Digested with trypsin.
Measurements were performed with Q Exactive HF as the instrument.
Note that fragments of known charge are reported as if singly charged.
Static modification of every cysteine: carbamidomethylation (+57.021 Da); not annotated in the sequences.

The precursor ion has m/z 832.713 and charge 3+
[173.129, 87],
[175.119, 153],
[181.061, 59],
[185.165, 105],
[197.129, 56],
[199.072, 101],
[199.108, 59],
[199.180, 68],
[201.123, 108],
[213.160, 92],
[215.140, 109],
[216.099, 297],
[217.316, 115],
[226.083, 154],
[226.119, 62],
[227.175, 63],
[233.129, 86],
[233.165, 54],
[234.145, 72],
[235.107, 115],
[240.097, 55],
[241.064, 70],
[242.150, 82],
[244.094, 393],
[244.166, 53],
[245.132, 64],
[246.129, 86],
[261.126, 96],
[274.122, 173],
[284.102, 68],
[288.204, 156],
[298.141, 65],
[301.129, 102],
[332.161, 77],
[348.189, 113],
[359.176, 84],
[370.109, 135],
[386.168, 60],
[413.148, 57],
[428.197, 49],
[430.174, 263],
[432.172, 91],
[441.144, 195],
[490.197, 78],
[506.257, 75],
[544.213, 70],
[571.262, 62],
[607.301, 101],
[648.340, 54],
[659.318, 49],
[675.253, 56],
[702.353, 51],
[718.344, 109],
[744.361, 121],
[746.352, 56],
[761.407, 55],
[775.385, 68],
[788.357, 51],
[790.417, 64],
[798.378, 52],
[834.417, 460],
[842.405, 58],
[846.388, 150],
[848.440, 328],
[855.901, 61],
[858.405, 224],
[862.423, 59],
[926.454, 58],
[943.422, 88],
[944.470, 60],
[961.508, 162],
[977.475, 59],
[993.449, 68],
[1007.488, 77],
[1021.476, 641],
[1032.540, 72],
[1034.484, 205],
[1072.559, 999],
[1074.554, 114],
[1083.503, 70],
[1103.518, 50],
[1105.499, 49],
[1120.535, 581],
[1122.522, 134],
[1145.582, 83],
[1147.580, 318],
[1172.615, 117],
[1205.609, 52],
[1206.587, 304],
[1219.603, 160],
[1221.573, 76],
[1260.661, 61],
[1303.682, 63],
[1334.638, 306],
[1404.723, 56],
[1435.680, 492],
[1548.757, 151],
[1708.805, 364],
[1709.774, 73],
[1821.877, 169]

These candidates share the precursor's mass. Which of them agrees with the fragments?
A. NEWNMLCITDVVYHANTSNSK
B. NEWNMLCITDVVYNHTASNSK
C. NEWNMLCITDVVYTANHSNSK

Answer: B

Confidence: very high, 99%
Peak assignments:
* 234.145 = y(2) +SK
* 348.189 = y(3) +N
* 506.257 = y(5) +AS
* 607.301 = y(6) +T
* 744.361 = y(7) +H
* 858.405 = y(8) +N
* 1021.476 = y(9) +Y
* 1120.535 = y(10) +V
* 1219.603 = y(11) +V
* 1334.638 = y(12) +D
* 1435.680 = y(13) +T
* 718.344 = y(13)^2+
* 1548.757 = y(14) +I
* 1708.805 = y(15) +C
* 1821.877 = y(16) +L
* 244.094 = b(2) +NE
* 430.174 = b(3) +W
* 544.213 = b(4) +N
* 675.253 = b(5) +M
* 1103.518 = y(10)-NH3
* 659.318 = y(12)-NH3^2+
* 846.388 = y(15)-NH3^2+
* 226.083 = b(2)-H2O
* 413.148 = b(3)-NH3
* 216.099 = a(2)
* 359.176 = int NML
* 432.172 = int WNM
* 490.197 = int CITD